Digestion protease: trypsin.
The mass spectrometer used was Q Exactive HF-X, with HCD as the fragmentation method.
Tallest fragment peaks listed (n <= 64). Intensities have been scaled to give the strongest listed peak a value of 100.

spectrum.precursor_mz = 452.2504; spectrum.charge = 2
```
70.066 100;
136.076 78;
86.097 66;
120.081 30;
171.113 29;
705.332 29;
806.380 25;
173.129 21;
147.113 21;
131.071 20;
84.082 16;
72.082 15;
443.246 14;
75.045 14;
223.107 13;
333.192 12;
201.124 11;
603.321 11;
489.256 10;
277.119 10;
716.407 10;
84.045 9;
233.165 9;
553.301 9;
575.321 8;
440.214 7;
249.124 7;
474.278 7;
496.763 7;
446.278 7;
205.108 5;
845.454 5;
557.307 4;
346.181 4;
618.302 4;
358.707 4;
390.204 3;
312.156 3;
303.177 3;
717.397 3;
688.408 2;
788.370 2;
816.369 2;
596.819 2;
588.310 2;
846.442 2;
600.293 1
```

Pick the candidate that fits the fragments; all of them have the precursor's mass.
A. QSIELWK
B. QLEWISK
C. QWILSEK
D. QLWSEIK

Option A. Number of matched b and y ions: 5 for A, 1 for B, 1 for C and 1 for D.

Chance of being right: 98%
Annotated peaks: 84.045 imm E-H2O | 84.082 imm K-NH3 | 86.097 imm L/I | 147.113 y1 | 312.156 b3-NH3 | 333.192 y2 | 440.214 b4-H2O | 443.246 p-H2O 2+ | 446.278 y3 | 553.301 b5-H2O | 557.307 y4-H2O | 575.321 y4 | 688.408 y5